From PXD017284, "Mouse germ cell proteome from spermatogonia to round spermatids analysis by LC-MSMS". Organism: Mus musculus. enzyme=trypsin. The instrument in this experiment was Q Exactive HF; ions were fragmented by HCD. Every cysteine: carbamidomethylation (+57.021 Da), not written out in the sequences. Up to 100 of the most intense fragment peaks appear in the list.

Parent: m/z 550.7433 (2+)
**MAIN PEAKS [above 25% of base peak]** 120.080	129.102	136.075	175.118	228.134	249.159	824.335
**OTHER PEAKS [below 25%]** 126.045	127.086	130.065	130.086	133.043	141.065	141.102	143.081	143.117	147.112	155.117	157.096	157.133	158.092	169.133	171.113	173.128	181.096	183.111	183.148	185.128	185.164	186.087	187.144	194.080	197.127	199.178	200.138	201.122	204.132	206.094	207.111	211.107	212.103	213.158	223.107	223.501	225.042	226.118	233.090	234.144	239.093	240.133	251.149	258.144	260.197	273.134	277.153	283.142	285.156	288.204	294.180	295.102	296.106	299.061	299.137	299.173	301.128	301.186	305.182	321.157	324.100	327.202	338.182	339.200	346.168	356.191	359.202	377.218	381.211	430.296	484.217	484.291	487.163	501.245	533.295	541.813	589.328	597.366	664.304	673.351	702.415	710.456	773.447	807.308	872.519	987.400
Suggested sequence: LYCYYYR
Match confidence: very high
Competing matches: none
Calculated mass: 1099.4797 Da | Mass error: -7.0 ppm | Matched intensity: 46% | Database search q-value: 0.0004 | Protein: Protein O-glucosyltransferase 3 (Poglut3, G5E897) | Protein positions: 453-459 | Order not fixed by the main ion series: none
Peak identities:
136.08  immonium Y
824.34  y5
249.16  a2
175.12  y1
664.30  y4
987.40  y6
324.10  YC internal
296.11  YC-CO internal
133.04  immonium C(cam)
338.18  y2
501.25  y3
277.15  b2
487.16  YCY internal
158.09  y1-NH3
484.22  y3-NH3
321.16  y2-NH3
807.31  y5-NH3